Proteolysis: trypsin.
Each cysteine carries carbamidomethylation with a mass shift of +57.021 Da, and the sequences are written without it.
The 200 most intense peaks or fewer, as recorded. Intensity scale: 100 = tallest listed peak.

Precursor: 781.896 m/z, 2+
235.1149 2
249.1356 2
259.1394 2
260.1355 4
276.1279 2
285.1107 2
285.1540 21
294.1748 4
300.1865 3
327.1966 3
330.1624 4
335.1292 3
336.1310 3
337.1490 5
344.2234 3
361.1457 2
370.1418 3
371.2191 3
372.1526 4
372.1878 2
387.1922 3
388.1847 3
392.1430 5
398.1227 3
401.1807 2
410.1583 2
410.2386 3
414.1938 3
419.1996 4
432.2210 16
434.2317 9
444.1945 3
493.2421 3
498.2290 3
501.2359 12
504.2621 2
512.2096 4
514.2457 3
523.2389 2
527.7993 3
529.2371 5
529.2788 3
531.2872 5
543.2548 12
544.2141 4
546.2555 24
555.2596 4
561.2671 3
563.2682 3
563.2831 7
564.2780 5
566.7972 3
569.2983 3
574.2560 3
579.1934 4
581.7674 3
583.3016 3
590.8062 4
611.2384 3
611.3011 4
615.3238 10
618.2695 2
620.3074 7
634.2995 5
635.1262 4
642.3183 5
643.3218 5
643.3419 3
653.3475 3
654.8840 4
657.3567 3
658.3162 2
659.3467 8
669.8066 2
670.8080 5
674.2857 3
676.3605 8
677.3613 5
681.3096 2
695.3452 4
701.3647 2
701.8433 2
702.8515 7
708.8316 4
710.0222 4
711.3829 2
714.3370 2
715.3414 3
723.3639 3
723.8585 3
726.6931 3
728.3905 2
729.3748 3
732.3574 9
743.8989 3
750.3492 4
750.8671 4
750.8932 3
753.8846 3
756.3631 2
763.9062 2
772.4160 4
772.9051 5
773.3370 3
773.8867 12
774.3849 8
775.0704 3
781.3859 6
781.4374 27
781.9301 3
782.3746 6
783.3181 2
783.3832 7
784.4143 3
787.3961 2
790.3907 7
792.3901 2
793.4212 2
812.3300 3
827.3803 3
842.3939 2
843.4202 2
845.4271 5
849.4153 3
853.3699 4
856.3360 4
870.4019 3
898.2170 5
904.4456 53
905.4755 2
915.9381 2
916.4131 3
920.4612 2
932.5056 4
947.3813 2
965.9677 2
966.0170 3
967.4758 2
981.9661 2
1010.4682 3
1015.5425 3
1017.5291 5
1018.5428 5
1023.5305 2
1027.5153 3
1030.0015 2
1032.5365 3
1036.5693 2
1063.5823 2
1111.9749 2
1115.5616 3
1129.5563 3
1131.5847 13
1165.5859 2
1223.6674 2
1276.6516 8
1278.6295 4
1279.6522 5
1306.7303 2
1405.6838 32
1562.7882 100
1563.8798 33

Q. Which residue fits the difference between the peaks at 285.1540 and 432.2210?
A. The residue mass of phenylalanine (F) is 147.0684, which matches the gap of 147.0670.

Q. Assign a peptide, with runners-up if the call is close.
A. {"VGQFNINNLEWTK": 0.99}

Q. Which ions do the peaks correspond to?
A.
- 434.2317: y3
- 563.2831: y4
- 676.3605: y5
- 904.4456: y7
- 1017.5291: y8
- 1278.6295: y10
- 732.3574: y12^2
- 285.1540: b3
- 432.2210: b4
- 659.3467: b6
- 1129.5563: b10
- 546.2555: y4-NH3
- 387.1922: y6-NH3^2
- 695.3452: y11-NH3^2
- 723.3639: y12-H2O^2
- 529.2371: b5-NH3
- 642.3183: b6-NH3
- 756.3631: b7-NH3
- 870.4019: b8-NH3
- 1562.7882: precursor
- 543.2548: internal-NLEW
- 677.3613: y5+i

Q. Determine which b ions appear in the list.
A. b3, b4, b6 and b10.